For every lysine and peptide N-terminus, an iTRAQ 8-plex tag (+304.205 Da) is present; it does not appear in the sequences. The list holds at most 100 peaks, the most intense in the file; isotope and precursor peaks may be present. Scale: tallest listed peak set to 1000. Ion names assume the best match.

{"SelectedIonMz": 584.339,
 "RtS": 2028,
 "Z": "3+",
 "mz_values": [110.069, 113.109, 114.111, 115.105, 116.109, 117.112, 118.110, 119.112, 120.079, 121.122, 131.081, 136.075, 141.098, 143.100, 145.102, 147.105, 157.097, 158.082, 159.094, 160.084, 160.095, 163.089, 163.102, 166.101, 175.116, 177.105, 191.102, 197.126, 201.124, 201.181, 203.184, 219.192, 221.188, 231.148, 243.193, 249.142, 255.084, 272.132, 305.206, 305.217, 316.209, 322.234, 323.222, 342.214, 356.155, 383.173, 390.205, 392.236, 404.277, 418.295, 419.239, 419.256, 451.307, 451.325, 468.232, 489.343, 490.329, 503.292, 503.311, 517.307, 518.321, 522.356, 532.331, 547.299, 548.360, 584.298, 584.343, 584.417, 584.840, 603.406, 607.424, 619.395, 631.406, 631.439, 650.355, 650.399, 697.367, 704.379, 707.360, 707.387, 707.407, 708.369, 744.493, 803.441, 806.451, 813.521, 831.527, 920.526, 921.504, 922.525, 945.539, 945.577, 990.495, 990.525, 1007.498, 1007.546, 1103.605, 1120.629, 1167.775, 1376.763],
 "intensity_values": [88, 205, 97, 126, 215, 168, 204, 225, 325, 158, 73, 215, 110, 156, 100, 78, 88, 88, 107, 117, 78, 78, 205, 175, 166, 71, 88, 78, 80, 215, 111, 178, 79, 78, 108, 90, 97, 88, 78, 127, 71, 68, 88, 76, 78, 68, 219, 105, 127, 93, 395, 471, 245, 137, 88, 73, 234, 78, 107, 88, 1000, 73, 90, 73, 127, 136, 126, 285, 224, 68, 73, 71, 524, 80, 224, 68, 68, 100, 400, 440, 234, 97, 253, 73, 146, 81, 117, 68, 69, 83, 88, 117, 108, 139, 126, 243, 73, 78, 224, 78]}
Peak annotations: y1 175.116 | y3 390.205 | y4 503.292 | y5 650.355 | y6 707.387 | y7 806.451 | y9 1007.546 | y10 1120.629 | b1 419.256 | b2 518.321 | b3 631.406 | b4 744.493 | b5 831.527 | b6 945.577 | y2-NH3 272.132 | y9-NH3 990.495 | y10-NH3 1103.605 | b5-H2O 813.521 | a2 490.329 | a3 603.406 | p³⁺ 584.343 | reporter 113.109 | reporter 114.111 | reporter 115.105 | reporter 116.109 | reporter 117.112 | reporter 118.110 | reporter 119.112 | reporter 121.122
Sequences that fit:
1. NVIISNVGFITNR (confidence 99%)
Modified residues: only the fixed ones
Formula: C71[13C]7H131N22[15N]O22
Calculated mass: 1750.0044 Da
Explained intensity: 42%
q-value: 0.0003
Organism: Thermococcus eurythermalis
Neutral mass: 1749.995 Da

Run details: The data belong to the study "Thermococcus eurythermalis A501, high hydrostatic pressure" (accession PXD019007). The sample was sourced from Thermococcus eurythermalis. Quantitative proteomics of the hyperthermophilic, piezophilic archaeon Thermococcus eurythermalis A501 under extreme stresses, here high hydrostatic pressure. Cells grown at 40 MPa (at 85°C and 95°C) were compared with the optimal condition (85°C, pH 7, 2.3% NaCl, 10 MPa), using quadruplicate cultures and 8-plex iTRAQ labelling. Sample conditions: strain: A501; material: cells; medium: Thermococcales rich medium; genome: CP008887-CP008888. The peptides come from proteins digested with trypsin. The peptides were measured on TripleTOF 5600.